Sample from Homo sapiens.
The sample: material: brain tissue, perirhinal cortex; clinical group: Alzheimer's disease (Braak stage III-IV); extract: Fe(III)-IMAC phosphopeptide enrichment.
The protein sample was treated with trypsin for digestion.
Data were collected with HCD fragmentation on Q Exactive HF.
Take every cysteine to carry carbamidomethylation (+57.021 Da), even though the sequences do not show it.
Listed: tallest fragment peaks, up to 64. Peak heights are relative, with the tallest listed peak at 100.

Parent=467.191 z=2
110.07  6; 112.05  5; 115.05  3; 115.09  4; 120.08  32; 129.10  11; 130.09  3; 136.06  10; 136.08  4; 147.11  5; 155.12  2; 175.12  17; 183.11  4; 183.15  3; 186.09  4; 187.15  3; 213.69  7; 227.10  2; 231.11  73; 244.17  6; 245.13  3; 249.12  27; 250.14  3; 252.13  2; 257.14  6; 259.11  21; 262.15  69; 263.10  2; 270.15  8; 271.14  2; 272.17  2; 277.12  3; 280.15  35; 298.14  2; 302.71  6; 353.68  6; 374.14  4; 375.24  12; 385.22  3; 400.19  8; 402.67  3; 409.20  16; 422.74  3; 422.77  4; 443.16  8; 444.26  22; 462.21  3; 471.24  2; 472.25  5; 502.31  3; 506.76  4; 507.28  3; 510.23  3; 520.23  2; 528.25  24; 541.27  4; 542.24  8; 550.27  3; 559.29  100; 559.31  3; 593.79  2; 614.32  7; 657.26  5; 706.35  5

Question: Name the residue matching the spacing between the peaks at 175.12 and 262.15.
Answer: A difference of 87.03 is observed; it matches serine (S), residue mass 87.03.

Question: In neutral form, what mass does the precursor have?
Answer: 932.367 Da, calculated as (m/z − 1.00728) × 2.

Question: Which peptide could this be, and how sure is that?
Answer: EFDS[+79.9663]ISR (99%)

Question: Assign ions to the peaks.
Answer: {"F immonium": 120.08, "y(1)": 175.12, "y(2)-NH3": 245.13, "a(2)": 249.12, "b(2)-H2O": 259.11, "y(2)": 262.15, "FD internal": 263.10, "b(2)": 277.12, "y(5)-H3PO4++": 280.15, "y(6)-H3PO4++": 353.68, "b(3)-H2O": 374.14, "y(3)": 375.24, "y(6)++": 402.67, "y(4)-H3PO4": 444.26, "y(4)": 542.24, "y(5)-H3PO4": 559.29, "y(5)": 657.26, "y(6)-H3PO4": 706.35}

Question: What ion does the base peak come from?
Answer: It is y(5)-H3PO4 at m/z 559.29: the last 5 residues (DSISR), charge 1+ after loss of phosphoric acid.

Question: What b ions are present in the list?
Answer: b2.

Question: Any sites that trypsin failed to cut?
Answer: Missed sites: 0.

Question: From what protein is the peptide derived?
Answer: Beta-soluble NSF attachment protein (NAPB, Q9H115), residues 265 to 271.